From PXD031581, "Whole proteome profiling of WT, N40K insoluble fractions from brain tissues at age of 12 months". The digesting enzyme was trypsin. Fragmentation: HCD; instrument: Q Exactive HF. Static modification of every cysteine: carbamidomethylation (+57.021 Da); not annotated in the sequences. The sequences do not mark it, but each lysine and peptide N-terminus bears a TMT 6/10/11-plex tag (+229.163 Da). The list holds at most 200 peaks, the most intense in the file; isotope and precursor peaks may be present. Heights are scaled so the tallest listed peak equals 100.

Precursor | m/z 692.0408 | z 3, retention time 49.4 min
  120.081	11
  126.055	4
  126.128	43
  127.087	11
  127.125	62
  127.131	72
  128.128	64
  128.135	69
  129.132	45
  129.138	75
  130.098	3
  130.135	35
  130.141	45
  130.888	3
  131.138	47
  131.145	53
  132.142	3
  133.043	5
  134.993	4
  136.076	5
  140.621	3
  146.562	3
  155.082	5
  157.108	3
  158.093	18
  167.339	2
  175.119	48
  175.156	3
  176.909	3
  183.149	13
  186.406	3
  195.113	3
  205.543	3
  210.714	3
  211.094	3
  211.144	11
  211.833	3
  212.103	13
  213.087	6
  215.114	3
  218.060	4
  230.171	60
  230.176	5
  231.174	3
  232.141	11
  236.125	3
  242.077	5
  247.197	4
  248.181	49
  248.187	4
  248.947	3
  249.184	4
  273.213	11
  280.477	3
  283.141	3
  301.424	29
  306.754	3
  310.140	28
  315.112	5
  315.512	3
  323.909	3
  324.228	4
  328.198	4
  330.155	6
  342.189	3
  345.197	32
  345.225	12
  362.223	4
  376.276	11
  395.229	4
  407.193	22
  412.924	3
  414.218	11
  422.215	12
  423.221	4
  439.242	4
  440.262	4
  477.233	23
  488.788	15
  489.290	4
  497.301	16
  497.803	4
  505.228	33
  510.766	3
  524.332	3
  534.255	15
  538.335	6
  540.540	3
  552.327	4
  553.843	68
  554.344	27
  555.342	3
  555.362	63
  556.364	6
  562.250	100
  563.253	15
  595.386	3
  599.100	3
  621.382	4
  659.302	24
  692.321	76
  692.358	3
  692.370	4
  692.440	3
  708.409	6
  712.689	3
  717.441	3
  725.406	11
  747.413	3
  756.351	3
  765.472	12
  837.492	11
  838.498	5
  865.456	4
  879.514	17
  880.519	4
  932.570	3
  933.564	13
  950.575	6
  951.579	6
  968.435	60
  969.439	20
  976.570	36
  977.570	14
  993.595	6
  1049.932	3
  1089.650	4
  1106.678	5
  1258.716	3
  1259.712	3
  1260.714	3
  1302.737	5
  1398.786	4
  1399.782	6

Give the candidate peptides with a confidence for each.
DCGPPPDIPNARPILGR
Confidence in the match: 99%

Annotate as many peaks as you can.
{"175.119": "y1 +R", "232.141": "y2 +G", "345.225": "y3 +L", "555.362": "y5 +PI", "993.595": "y9", "497.301": "y9++", "1106.678": "y10 +I", "553.843": "y10++", "708.409": "y13++ +PPD", "345.197": "b1 +D", "505.228": "b2 +C", "562.250": "b3 +G", "659.302": "b4 +P", "756.351": "b5 +P", "968.435": "b7 +PD", "865.456": "b14++", "157.108": "y1-H2O", "158.093": "y1-NH3", "215.114": "y2-NH3", "328.198": "y3-NH3", "538.335": "y5-NH3", "765.472": "y7-NH3", "879.514": "y8-NH3", "440.262": "y8-NH3++", "976.570": "y9-NH3", "488.788": "y9-NH3++", "1089.650": "y10-NH3", "1398.786": "y13-NH3", "477.233": "a2", "534.255": "a3", "127.087": "int. GP-CO", "155.082": "int. GP", "183.149": "int. IP-CO", "195.113": "int. PP", "211.144": "int. IP", "212.103": "int. PN", "213.087": "int. PD", "218.060": "int. CG", "283.141": "int. PNA", "310.140": "int. PPD", "315.112": "int. CGP", "324.228": "int. PIL", "342.189": "int. NAR", "407.193": "int. PPPD", "423.221": "int. PPDI", "439.242": "int. PNAR", "133.043": "imm. C(cam)", "230.171": "cleaved tag", "126.128": "tag reporter", "127.125": "tag reporter", "127.131": "tag reporter", "128.128": "tag reporter", "128.135": "tag reporter", "129.132": "tag reporter", "129.138": "tag reporter", "130.135": "tag reporter", "130.141": "tag reporter", "131.138": "tag reporter", "131.145": "tag reporter", "132.142": "tag reporter iso1", "231.174": "cleaved tag iso1", "489.290": "y9-NH3++ iso1", "497.803": "y9++ iso1", "554.344": "y10++ iso1", "556.364": "y5 iso1", "563.253": "b3 iso1", "880.519": "y8-NH3 iso1", "969.439": "b7 iso1", "977.570": "y9-NH3 iso1", "1399.782": "y13-NH3 iso1"}

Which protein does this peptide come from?
Complement decay-accelerating factor, GPI-anchored (Cd55, Q61475), residues 35 to 51; it is shared, with other genes numbering 1.

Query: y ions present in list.
y1, y2, y3, y5, y9, y10 and y13.

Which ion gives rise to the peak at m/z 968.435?
The annotation at m/z 968.435 is b7, which stands for the first 7 residues (DCGPPPD), charge 1+.

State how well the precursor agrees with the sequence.
Calc. m/z 692.0404, error +0.6 ppm.